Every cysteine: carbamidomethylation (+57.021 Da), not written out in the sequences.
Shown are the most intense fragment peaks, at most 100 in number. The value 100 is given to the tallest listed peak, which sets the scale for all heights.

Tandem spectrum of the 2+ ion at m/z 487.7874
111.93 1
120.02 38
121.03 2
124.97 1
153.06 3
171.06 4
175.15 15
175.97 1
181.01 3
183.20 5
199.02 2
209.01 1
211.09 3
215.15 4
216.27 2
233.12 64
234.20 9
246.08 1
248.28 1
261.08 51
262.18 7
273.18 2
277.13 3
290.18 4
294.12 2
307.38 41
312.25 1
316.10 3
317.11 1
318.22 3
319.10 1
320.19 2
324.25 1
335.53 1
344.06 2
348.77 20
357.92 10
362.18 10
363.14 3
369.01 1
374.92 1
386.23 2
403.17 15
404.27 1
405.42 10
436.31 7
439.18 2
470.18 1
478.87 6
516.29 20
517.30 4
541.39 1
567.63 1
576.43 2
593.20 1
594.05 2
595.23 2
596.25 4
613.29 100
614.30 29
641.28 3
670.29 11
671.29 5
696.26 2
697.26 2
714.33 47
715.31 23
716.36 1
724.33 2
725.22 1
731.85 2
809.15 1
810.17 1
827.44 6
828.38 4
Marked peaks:
- y1, 175.15
- a2, 233.12
- b2, 261.08
- y2, 290.18
- y5^2, 307.38
- b3-H2O, 344.06
- y6-H2O^2, 348.77
- y6^2, 357.92
- b3, 362.18
- y3, 403.17
- y3 13C, 404.27
- y7-H2O^2, 405.42
- parent-H2O^2, 478.87
- y4, 516.29
- y4 13C, 517.30
- y5-NH3, 596.25
- y5, 613.29
- y5 13C, 614.30
- y6-H2O, 696.26
- y6-NH3, 697.26
- y6, 714.33
- y6 13C, 715.31
- y7, 827.44
Possible sequences:
#1 FLTPLIDR (secure, 99%)
PTMs: none
Molecular formula: C46H75N11O12
Theoretical neutral mass: 973.5597 Da
Explained intensity: 74%
Backbone bonds with an ion: 7 of 7
Protein: Myosin-binding protein C, fast-type (MYBPC2, Q14324)
Position in protein: 1050-1057
Taxon: Homo sapiens
Neutral mass: 973.560 Da

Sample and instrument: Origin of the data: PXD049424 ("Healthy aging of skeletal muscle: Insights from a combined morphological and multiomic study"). The sample was prepared from Homo sapiens. Recorded for this sample: material: skeletal muscle biopsy; clinical group: healthy (no neuromuscular disorder); extract: whole tissue protein lysate, tryptic digest. Peptides were generated by digestion with trypsin. Spectra were acquired by HCD fragmentation; the instrument was Orbitrap Fusion Lumos. Fragment masses are of low resolution, good to about 0.5 m/z.